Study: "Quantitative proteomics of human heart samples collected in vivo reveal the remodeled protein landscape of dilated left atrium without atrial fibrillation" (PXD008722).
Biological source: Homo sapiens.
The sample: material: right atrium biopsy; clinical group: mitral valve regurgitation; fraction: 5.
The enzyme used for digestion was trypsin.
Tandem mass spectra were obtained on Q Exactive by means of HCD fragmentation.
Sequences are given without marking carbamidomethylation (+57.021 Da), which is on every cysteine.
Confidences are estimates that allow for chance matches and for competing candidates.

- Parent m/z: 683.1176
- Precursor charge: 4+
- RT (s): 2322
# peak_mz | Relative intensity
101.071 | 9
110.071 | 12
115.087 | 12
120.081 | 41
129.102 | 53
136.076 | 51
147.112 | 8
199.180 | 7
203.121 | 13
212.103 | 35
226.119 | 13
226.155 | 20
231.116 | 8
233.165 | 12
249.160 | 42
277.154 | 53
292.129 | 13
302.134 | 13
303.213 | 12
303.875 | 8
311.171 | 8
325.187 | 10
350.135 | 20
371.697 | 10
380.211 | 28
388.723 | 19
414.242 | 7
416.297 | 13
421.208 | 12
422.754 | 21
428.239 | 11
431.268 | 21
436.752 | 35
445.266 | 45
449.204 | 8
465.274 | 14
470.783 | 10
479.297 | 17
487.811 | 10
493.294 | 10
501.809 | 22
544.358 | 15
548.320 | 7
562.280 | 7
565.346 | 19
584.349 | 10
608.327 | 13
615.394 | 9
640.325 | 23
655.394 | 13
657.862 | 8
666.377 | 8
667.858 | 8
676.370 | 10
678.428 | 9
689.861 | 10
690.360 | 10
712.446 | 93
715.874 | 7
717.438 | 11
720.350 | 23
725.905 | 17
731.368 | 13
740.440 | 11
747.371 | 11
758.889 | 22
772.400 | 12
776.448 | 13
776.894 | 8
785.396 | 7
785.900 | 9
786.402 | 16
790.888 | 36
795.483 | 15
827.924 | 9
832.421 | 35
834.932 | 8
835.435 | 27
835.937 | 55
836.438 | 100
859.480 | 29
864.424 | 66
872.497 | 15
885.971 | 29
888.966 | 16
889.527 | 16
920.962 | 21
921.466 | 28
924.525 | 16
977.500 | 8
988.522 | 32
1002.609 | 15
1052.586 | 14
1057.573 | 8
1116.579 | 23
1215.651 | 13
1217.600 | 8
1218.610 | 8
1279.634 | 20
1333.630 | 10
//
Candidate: KPKPNPNLLFSDVYQEM[Oxidation]PAQLRK (very high, 99%)
Mods: oxidation on M17; Formula: C123H197N33O35S; Cleavages seen: 18 of 22; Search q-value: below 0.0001; Protein: 2-oxoisovalerate dehydrogenase subunit alpha, mitochondrial (BCKDHA, P12694); Protein positions: 400-422; Protein's organism: Homo sapiens; Order taken from the database: K1-P2, K3-N5, P6-N7
Fragment ions: Imm-Q 101.071, Imm-F 120.081, y1-18 129.102, Imm-Y 136.076, y1 147.112, internal-PN 212.103, b2 226.155, internal-YQ 292.129, internal-SDV 302.134, y2 303.213, internal-PNL 325.187, internal-FSD 350.135, b7-17^2 380.211, b7^2 388.723, y3 416.297, b8-17^2 436.752, b8^2 445.266, internal-FSDV 449.204, b9-17^2 493.294, b9^2 501.809, y4 544.358, b5-17 548.320, b5 565.346, y10-64^2 608.327, y5 615.394, y10^2 640.325, y11-64^2 657.862, b12-17^2 667.858, b12^2 676.370, y11^2 689.861, y11^2 isotope 690.360, y6 712.446, b13^2 725.905, y12^2 747.371, y13-64^2 758.889, y13^2 790.888, y7-64 795.483, y14-64^2 832.421, y21^3 835.435, y7 859.480, y14^2 864.424, b8-17 872.497, y15-64^2 888.966, b8 889.527, y15^2 920.962, y15^2 isotope 921.466, y8-64 924.525, y16^2 977.500, y8 988.522, b9 1002.609, y9-64 1052.586, y9 1116.579, y10-64 1215.651, y10 1279.634